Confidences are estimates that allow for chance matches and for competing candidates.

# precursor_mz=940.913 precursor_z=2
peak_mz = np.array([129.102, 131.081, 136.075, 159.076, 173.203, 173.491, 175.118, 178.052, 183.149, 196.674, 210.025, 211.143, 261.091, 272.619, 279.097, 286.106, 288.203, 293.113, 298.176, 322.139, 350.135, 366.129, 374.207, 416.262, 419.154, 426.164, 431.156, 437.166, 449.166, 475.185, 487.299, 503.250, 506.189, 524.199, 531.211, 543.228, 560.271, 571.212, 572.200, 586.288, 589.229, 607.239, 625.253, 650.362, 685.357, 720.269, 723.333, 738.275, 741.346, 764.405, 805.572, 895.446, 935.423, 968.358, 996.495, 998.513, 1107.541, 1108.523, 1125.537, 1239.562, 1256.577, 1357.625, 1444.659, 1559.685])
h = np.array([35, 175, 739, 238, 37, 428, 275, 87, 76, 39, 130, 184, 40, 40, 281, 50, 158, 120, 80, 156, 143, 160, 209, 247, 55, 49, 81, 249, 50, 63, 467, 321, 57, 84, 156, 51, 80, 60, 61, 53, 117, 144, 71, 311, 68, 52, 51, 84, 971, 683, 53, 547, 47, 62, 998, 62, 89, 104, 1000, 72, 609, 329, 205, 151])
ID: SAYDSTMETMNYAQIR (confidence 99%)
Explained intensity: 66% | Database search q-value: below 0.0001 | Neutral mass: 1879.811 Da | Order not shown by the fragments: S1-A2
Fragment assignments: y1 = 175.118 | y2 = 288.203 | y3 = 416.262 | y4 = 487.299 | y5 = 650.362 | y6 = 764.405 | y7 = 895.446 | y8 = 996.495 | y9 = 1125.537 | y10 = 1256.577 | y11 = 1357.625 | y12 = 1444.659 | y13 = 1559.685 | b2 = 159.076 | b3 = 322.139 | b4 = 437.166 | b5 = 524.199 | b4-H2O = 419.154 | b5-H2O = 506.189 | b6-H2O = 607.239 | b7-H2O = 738.275 | a2 = 131.081 | ME internal = 261.091 | YD internal = 279.097 | AYD internal = 350.135 | YDS internal = 366.129 | immonium Y = 136.075

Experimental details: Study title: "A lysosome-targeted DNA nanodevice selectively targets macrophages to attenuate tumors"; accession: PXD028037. The sample comes from Mus musculus. enzyme=trypsin. Instrument: Orbitrap Fusion Lumos; fragmentation: HCD.